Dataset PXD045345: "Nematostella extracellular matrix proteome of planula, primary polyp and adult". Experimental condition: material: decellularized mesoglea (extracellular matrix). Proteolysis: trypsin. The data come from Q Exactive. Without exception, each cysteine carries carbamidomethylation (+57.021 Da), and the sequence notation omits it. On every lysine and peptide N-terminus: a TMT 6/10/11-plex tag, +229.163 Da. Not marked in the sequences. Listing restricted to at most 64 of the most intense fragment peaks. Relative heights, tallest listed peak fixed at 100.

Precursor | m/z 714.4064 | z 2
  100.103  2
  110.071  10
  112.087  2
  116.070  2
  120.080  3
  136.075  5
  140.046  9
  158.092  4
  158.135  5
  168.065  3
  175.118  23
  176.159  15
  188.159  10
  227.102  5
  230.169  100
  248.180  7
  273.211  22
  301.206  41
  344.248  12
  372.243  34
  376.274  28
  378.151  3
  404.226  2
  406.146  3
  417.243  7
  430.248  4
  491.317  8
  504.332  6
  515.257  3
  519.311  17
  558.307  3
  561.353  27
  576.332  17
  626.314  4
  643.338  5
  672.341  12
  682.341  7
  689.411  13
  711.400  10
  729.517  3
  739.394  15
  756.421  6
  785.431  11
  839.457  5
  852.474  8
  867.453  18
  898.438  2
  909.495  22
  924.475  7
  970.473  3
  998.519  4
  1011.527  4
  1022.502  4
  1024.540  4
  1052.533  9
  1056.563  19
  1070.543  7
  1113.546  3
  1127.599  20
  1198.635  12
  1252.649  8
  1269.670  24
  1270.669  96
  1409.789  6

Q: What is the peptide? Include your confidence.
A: AAFGYQGQK (99%)

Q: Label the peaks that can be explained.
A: whole tag (230.169), b(1) (301.206), b(2) (372.243), y(1) (376.274), y(3) (561.353), y(6) (909.495), a(1) (273.211), y(8) (1127.599), y(7) (1056.563), b(6) (867.453), b(3) (519.311), b(4) (576.332), b(5) (739.394), y(4) (689.411), a(2) (344.248), a(5) (711.400), b(8) (1052.533), y(5) (852.474), a(3) (491.317), b(7) (924.475), y(2) (504.332), Imm-Y (136.075), a(6) (839.457), a(8) (1024.540), Imm-F (120.080)

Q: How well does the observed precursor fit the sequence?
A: m/z calculated: 714.4060. Resulting error: +0.6 ppm.